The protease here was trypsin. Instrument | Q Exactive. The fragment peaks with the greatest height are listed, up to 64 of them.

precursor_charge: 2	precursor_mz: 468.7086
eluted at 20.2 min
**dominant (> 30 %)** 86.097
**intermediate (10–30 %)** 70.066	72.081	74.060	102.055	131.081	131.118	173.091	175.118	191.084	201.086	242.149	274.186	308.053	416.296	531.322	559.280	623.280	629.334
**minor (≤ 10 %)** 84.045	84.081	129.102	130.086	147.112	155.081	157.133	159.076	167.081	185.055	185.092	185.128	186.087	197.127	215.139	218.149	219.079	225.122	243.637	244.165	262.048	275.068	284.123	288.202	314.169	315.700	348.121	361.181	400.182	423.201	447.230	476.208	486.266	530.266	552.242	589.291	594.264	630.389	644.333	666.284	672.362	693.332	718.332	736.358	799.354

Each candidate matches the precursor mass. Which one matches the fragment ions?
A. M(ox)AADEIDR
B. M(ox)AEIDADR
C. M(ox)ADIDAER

M(ox)AEIDADR, labeled B. Matched b and y ions per candidate: 3 for A, 7 for B and 3 for C.

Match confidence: very strong
Fragment annotation: immonium E-H2O (84.045); immonium L/I (86.097); immonium E (102.055); b2-CH4SO (155.081); y1 (175.118); a2 (191.084); b2 (219.079); b3-CH4SO (284.123); b3 (348.121); y3 (361.181); y4 (476.208); y5 (589.291); y6 (718.332)
Another precursor seems to contribute: AEIAEM(ox)TR (2+), giving b2 (201.086); b3 (314.169); y3 (423.201); y4 (552.242); y5 (623.280); y6 (736.358)